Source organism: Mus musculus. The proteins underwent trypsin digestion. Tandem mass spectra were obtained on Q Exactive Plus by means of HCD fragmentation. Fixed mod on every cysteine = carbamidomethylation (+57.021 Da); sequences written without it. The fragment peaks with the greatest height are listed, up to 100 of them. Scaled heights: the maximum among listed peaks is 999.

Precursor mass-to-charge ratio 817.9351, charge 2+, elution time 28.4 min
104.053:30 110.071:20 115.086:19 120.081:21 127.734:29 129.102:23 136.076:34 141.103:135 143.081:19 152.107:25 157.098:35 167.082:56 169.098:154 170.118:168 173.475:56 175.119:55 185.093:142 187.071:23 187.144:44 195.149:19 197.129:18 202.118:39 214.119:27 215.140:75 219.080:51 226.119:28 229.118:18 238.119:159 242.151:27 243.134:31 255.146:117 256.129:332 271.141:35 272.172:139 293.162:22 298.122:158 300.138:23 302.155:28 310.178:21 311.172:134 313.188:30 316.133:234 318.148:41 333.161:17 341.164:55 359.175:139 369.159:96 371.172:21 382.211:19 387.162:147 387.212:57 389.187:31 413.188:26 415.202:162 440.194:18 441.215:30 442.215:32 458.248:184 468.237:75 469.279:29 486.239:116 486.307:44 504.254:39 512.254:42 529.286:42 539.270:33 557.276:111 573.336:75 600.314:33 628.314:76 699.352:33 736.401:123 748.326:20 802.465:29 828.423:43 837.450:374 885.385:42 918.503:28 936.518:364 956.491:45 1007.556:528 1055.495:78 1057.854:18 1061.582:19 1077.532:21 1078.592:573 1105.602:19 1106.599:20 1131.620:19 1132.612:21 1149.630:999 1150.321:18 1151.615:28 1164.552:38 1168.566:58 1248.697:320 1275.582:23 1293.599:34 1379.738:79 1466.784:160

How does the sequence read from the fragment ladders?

The precursor's neutral mass is 1633.856 Da, given m/z 817.9351 and charge 2+.

For the y series, read from the C-terminus and start from water plus a proton (19.018):
y1 175.119: +156.101 = R
y2 272.172: +97.053 = P
y? 486.307: +214.135 = possibly L/I + T
y? 573.336: +87.029 = S
y? 736.401: +163.065 = Y
y? 837.450: +101.049 = T
y? 936.518: +99.068 = V
y? 1007.556: +71.038 = A
y? 1078.592: +71.036 = A
y? 1149.630: +71.038 = A
y? 1248.697: +99.067 = V
y? 1379.738: +131.041 = M
y? 1466.784: +87.046 = S
Subtracting the last y ion from MH+: 168.08 = possibly A + P

Reading the b ions from the N-terminus, with a proton (1.007) as the start:
b2 169.098: +168.091 = possibly A + P
b3 256.129: +87.031 = S
b5 486.239: +230.110 = possibly E + T, or M + V
b6 557.276: +71.037 = A
b7 628.314: +71.038 = A
b8 699.352: +71.038 = A

These steps get as far as <168.091>SMVAAAVTYS<214.135>PR, leaving the gaps open.

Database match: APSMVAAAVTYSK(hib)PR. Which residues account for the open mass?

- AP: calculated 168.090, observed 168.091
- K(hib): calculated 214.132, observed 214.135
Total: 1633.850 Da calculated, 1633.856 Da from the precursor.

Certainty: 90%
Interpreted peaks: 175.12 (y1 +R) | 272.17 (y2 +P) | 486.31 (y3 +K(hib)) | 573.34 (y4 +S) | 736.40 (y5 +Y) | 837.45 (y6 +T) | 936.52 (y7 +V) | 1007.56 (y8 +A) | 1078.59 (y9 +A) | 1149.63 (y10 +A) | 1248.70 (y11 +V) | 1379.74 (y12 +M) | 1466.78 (y13 +S) | 169.10 (b2 +AP) | 256.13 (b3 +S) | 486.24 (b5 +MV) | 557.28 (b6 +A) | 628.31 (b7 +A) | 699.35 (b8 +A) | 255.15 (y2-NH3) | 469.28 (y3-NH3) | 918.50 (y7-H2O) | 1131.62 (y10-H2O) | 1132.61 (y10-NH3) | 238.12 (b3-H2O) | 369.16 (b4-H2O) | 539.27 (b6-H2O) | 141.10 (a2) | 458.25 (a5) | 115.09 (int AA-CO) | 143.08 (int AA) | 157.10 (int PS-CO) | 167.08 (int PS-H2O) | 185.09 (int PS) | 214.12 (int AAA) | 219.08 (int SM) | 242.15 (int VAA) | 298.12 (int PSM-H2O) | 300.14 (int SMV-H2O) | 302.16 (int MVA) | 313.19 (int VAAA) | 316.13 (int PSM) | 318.15 (int SMV) | 389.19 (int SMVA) | 415.20 (int PSMV) | 104.05 (Imm-M) | 136.08 (Imm-Y)